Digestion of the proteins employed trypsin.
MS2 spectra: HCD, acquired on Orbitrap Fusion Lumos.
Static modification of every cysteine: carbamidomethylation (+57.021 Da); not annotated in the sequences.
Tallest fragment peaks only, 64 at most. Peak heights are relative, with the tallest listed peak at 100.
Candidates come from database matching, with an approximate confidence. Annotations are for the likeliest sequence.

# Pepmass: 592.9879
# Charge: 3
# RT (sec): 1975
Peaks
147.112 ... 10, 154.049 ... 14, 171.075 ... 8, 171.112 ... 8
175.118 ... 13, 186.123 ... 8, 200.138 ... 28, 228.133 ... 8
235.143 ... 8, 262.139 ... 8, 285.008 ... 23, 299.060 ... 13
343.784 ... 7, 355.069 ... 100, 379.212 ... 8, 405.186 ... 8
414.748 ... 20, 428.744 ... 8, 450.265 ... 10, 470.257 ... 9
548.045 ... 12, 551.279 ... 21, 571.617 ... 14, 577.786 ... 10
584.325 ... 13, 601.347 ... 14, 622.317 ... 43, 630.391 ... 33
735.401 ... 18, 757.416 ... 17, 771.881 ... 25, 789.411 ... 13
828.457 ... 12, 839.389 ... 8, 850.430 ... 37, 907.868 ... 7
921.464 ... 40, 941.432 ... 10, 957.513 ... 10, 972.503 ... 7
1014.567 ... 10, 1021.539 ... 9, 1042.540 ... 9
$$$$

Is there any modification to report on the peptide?
No reportable modification.

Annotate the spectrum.
147.112  y1 +K
551.279  y4 +EQF
622.317  y5 +A
735.401  y6 +I
850.430  y7 +D
921.464  y8 +A
789.411  y15^2
200.138  b2 +AK
757.416  b8
379.212  b8^2
428.744  b9^2 +V
1042.540  b11 +AD

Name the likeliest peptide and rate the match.
1) AKADKATAVADIAEQFK: very high

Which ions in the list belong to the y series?
y1, y4, y5, y6, y7, y8 and y15.

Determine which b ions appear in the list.
b2, b8, b9 and b11.

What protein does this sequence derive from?
Large ribosomal subunit protein uL10 (rplJ, A0QS62), residues 2 to 18.

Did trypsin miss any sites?
The enzyme failed to cut after K2 and K5, giving a count of 2.